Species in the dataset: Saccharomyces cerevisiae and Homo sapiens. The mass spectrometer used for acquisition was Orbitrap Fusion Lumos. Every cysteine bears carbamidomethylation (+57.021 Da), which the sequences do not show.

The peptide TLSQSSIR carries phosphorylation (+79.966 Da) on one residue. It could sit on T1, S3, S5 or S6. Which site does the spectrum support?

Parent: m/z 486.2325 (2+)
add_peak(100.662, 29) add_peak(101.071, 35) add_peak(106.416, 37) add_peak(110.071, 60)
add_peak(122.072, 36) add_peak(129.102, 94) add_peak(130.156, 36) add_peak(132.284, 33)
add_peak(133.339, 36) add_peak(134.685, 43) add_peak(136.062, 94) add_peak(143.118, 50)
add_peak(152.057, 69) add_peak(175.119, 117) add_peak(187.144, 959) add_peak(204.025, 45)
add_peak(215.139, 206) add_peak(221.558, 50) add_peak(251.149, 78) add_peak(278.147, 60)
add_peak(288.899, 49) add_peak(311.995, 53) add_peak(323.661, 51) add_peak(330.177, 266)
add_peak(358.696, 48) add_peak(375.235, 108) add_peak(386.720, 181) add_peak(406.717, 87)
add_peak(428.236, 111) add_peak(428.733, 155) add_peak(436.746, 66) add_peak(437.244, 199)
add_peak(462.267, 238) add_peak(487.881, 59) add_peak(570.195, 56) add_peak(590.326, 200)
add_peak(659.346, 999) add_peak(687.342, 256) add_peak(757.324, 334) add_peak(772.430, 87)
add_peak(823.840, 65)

S3, not T1, is consistent with b2 at 215.139 and y6 at 757.324. The ion evidence from y4 at 462.267 and y5 at 590.326 matches a modified S3 and not a modification on S5. When tested against y3 at 375.235, y4 at 462.267 and y5 at 590.326, the placement at S3 holds and the placement at S6 does not. Site = S3; peptide = TLS[Phospho]QSSIR.

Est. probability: 99%
Fragment assignments: 101.07 (imm Q), 175.12 (y1), 187.14 (a2), 215.14 (b2), 330.18 (y6-H3PO4²⁺), 375.24 (y3), 386.72 (y7-H3PO4²⁺), 437.24 (prec-H3PO4²⁺), 462.27 (y4), 590.33 (y5), 659.35 (y6-H3PO4), 757.32 (y6), 772.43 (y7-H3PO4)